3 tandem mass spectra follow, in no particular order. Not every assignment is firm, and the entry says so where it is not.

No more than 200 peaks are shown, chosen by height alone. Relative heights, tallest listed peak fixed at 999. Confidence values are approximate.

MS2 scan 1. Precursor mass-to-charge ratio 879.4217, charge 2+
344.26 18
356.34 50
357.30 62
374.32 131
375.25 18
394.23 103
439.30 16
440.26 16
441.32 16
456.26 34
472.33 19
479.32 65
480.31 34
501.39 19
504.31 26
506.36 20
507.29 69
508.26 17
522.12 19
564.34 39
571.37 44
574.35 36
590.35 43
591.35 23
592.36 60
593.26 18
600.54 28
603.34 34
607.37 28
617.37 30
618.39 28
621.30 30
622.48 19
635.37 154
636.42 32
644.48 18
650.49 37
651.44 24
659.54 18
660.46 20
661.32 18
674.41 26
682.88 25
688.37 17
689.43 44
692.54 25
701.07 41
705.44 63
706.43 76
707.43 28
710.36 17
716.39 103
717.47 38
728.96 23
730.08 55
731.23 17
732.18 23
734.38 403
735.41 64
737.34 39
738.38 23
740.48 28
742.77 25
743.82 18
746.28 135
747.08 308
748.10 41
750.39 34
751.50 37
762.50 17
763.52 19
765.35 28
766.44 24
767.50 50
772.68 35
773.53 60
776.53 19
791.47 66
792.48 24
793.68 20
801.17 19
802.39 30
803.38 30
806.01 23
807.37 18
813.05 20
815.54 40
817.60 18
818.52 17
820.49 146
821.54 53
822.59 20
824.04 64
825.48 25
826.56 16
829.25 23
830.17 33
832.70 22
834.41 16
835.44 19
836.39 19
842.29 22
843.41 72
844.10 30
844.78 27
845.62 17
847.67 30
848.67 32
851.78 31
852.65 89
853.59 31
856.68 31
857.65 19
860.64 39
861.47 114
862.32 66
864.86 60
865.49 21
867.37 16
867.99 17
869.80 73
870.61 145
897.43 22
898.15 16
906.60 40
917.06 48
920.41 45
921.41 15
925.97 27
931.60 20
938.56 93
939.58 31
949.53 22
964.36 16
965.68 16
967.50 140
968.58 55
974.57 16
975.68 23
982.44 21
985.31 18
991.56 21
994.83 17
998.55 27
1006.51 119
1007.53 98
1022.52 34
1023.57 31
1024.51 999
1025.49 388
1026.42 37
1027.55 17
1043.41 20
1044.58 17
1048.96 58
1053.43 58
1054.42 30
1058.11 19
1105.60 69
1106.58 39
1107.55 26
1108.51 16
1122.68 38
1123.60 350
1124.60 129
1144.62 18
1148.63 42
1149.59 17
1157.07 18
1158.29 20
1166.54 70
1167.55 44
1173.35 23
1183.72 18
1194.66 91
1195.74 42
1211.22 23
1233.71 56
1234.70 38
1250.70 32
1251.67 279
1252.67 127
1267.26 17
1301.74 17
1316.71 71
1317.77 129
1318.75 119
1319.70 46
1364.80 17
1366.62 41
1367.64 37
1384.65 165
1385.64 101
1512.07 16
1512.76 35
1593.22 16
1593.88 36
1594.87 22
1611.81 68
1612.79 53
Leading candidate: no confident match

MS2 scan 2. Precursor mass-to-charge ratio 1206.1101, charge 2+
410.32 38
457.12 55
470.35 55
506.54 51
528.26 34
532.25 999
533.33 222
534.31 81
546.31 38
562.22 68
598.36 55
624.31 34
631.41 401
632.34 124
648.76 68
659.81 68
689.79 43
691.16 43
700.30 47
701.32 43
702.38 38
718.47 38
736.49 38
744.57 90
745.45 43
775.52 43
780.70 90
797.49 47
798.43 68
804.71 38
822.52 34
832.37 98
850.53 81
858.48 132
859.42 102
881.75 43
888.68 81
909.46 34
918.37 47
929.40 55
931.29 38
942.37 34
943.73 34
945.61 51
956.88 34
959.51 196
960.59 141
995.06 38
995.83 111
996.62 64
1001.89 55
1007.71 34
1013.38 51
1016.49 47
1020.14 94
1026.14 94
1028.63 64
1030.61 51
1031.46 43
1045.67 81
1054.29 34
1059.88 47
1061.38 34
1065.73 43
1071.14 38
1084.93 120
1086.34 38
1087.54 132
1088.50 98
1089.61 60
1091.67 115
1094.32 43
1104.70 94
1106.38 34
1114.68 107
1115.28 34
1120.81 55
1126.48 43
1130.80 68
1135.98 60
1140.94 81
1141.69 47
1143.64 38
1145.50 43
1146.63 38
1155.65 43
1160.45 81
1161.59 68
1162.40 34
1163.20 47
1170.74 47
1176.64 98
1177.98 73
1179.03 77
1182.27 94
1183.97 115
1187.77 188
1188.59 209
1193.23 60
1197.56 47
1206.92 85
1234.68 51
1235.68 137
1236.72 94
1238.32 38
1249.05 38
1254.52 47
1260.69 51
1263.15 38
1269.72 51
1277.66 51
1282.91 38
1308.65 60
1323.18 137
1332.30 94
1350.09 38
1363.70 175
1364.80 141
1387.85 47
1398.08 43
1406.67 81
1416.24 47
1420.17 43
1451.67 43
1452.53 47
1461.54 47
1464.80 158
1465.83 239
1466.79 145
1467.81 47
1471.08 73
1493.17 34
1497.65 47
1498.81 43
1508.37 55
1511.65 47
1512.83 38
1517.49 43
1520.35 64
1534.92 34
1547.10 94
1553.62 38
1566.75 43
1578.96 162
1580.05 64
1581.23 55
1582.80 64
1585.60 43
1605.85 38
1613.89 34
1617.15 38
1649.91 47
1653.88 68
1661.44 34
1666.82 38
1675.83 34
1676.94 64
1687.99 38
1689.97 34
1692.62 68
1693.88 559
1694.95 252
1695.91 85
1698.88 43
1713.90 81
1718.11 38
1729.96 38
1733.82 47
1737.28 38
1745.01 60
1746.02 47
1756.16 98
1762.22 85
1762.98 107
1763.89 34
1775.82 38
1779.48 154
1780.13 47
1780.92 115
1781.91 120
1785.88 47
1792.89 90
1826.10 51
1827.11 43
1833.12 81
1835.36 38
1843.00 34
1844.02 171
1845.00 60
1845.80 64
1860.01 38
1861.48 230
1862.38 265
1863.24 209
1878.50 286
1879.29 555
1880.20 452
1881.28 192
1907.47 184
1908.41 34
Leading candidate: unidentified

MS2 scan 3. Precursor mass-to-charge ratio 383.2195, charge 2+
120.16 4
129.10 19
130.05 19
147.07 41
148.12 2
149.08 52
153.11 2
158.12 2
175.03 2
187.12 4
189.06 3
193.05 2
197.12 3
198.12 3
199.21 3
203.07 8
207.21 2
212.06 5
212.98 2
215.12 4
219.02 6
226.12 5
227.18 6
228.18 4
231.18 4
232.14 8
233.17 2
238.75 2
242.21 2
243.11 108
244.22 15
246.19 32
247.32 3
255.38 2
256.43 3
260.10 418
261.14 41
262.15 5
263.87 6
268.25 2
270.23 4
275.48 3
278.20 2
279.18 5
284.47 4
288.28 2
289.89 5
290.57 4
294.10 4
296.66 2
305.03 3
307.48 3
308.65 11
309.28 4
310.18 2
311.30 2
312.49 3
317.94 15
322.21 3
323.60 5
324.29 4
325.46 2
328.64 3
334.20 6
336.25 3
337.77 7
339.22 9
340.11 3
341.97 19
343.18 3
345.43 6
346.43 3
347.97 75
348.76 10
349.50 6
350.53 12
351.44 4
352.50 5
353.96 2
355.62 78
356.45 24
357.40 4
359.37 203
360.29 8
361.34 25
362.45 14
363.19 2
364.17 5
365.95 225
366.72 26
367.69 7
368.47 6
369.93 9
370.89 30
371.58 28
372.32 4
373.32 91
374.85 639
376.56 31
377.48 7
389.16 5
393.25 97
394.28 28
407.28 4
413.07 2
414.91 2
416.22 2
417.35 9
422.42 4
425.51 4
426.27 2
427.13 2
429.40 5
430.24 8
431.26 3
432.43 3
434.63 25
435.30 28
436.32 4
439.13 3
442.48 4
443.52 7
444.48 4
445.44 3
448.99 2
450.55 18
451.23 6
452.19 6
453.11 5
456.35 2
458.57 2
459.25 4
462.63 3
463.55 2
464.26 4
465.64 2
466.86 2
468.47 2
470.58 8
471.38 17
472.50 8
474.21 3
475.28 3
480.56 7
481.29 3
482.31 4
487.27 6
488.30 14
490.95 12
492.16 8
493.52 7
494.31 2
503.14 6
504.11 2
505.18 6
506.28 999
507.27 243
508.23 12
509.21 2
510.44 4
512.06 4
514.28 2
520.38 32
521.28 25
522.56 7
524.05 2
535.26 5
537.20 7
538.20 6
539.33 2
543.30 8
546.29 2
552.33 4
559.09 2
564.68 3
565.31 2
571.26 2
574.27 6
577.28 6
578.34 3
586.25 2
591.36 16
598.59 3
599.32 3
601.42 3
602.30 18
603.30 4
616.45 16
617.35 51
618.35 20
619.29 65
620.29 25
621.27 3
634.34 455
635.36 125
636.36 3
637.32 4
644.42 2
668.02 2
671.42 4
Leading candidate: not identified

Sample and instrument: Species: Magallana gigas. Recorded for this sample: material: gill mitochondria; extract: phosphoprotein-enriched mitochondrial proteins. Proteolysis was carried out with trypsin. The fragment scans are low resolution (about ±0.5 m/z).